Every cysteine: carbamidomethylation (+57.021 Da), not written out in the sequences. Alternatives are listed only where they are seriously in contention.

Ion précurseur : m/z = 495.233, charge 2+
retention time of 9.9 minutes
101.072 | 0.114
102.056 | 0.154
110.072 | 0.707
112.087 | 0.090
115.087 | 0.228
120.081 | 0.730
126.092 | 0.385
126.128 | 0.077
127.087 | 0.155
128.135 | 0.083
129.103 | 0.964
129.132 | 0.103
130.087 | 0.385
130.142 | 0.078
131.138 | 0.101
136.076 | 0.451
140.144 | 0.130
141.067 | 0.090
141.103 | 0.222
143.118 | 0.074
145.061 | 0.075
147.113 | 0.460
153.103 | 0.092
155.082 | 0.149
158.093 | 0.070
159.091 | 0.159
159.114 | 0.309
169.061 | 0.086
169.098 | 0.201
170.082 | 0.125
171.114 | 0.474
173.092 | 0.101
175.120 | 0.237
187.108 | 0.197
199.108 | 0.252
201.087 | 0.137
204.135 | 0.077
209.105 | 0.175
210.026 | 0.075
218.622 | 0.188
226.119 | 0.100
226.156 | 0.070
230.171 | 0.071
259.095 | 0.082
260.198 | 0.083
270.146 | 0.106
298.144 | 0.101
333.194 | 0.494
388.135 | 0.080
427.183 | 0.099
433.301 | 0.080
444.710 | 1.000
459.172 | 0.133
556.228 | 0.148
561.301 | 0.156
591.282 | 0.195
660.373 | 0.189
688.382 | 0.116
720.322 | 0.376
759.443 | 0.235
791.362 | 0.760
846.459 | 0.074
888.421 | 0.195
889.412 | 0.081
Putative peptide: TPAEEEWK [99%]
Theoretical neutral mass: 988.4502 Da
Bonds covered: 6 of 7
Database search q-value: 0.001
Observed mass: 988.451 Da
Stretches of unproven order: none
Peak annotations: immonium E = 102.056, y1-H2O+ = 129.103, y1-NH3+ = 130.087, y1+ = 147.113, immonium W = 159.091, a2+ = 171.114, b2+ = 199.108, b3+ = 270.146, int. PAE = 298.144, y2+ = 333.194, int. EEE = 388.135, int. PAEE = 427.183, y7++ = 444.710, int. AEEE = 459.172, int. PAEEE = 556.228, y4+ = 591.282, y5+ = 720.322, y6+ = 791.362, y7+ = 888.421, y7+ iso1 = 889.412

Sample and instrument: Taxonomy: Zea mays. Experimental condition: strain: Qingnong-11; material: young leaves; time: four-leaf stage; setting: greenhouse, 25 °C; extract: anti-malonyllysine antibody enrichment of tryptic peptides. Cleavage enzyme: trypsin. MS/MS on Q Exactive Plus, fragmentation by HCD.